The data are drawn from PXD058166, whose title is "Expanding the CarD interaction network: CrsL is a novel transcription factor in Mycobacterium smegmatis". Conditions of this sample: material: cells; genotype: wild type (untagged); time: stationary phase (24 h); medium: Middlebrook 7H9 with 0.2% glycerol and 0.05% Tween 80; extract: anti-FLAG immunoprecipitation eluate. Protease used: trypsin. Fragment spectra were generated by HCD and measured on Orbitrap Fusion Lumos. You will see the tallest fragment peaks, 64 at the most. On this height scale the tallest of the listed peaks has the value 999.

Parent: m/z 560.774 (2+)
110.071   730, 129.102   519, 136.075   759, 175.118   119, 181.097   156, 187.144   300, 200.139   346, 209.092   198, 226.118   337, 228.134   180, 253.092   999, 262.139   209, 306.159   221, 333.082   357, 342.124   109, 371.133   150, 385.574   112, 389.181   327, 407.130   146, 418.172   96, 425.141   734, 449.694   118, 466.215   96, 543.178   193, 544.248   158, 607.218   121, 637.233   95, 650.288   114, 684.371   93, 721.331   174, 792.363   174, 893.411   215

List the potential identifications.
#1 NLTAAGTADMR (prob. 99%)

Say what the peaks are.
a2 (200.139), y2 (306.159), y9 (893.411), b2 (228.134), y8 (792.363), y7 (721.331), y1 (175.118), y6 (650.288)

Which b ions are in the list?
b2.

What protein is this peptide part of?
Peptidase (MSMEI_0941, I7G2T3), residues 71 to 81.

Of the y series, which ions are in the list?
y1, y2, y6, y7, y8 and y9.

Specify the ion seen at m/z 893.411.
What appears at m/z 893.411 is y9, namely the last 9 residues (TAAGTADMR), charge 1+.